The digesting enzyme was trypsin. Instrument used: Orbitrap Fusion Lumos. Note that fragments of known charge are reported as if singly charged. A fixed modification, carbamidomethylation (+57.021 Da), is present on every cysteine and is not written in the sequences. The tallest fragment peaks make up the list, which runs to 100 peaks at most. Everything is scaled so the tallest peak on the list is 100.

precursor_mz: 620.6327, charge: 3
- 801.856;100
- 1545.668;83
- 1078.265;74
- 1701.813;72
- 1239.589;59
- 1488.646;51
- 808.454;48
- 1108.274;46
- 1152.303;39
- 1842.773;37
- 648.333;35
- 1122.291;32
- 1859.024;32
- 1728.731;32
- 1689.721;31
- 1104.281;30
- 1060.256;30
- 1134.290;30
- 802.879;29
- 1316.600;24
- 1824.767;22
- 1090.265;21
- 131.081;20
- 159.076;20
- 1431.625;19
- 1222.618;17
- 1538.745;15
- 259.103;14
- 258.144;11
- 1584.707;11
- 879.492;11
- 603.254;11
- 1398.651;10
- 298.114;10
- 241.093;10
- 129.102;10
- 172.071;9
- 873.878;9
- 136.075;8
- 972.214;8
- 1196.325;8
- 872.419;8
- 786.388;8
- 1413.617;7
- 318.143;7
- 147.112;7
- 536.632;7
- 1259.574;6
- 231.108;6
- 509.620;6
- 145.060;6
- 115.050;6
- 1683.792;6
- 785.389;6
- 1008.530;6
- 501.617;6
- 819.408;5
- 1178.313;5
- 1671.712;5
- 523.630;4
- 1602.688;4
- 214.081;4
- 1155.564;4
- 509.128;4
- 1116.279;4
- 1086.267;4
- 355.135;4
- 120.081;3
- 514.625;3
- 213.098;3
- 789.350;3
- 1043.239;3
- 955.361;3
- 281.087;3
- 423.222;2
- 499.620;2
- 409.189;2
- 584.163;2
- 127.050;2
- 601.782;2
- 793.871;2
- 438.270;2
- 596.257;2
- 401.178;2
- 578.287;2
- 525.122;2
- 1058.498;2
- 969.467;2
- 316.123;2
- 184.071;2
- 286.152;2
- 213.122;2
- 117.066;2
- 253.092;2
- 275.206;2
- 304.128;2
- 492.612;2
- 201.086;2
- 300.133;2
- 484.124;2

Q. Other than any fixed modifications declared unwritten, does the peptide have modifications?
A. Yes. Modification entry: oxidation on M8.

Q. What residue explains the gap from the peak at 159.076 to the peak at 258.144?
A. The spacing of 99.068 matches valine (V), whose residue mass is 99.068.

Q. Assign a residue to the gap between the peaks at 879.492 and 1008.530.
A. gap=129.038; residue=glutamate (E); residue mass=129.043

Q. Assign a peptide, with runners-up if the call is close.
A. SAVGFNEM(+15.99)EAPTTAYKK, secure

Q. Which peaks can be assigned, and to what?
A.
1701.813  y15
808.454  y7
131.081  a2
159.076  b2
1538.745  y14-CH4SO
258.144  b3
879.492  y8
1398.651  y12
129.102  y1-H2O
136.075  imm Y
147.112  y1
1683.792  y15-H2O
1008.530  y9
1155.564  y10
120.081  imm F
438.270  y3
578.287  y10 2+
275.206  y2